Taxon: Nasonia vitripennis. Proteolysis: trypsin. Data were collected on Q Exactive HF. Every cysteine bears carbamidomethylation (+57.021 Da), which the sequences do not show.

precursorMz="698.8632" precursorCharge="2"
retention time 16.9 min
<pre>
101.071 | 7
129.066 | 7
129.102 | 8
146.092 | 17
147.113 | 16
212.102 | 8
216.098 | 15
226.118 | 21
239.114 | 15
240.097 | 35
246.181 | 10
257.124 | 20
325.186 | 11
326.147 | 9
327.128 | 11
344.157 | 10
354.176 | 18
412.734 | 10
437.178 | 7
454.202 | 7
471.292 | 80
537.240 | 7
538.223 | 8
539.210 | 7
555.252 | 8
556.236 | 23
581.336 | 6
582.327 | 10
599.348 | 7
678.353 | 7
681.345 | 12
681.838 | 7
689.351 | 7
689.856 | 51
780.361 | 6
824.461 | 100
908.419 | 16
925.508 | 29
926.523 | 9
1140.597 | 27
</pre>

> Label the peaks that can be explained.
y1 +K 147.113
y2 +V 246.181
y4 +PQ 471.292
y5 +Q 599.348
y7 +PQ 824.461
y7²⁺ 412.734
y8 +T 925.508
y10 +SQ 1140.597
b2 +QQ 257.124
b3 +S 344.157
y1-H2O 129.102
y5-NH3 582.327
b2-H2O 239.114
b2-NH3 240.097
b3-H2O 326.147
b3-NH3 327.128
b4-H2O 454.202
b5-H2O 555.252
b5-NH3 556.236
b7-H2O 780.361
b8-H2O 908.419
a1 101.071
precursor-H2O²⁺ 689.856
QS internal 216.098
PQ internal 226.118
PQV internal 325.186
PQQ internal 354.176
PQQPQV internal 678.353

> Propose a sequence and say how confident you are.
QQSQTPQQPQVK
Assignment confidence: 0.99

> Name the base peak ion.
The peak at m/z 824.461 is assigned to y7, which represents the last 7 residues (PQQPQVK), charge 1+.

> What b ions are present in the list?
b2 and b3.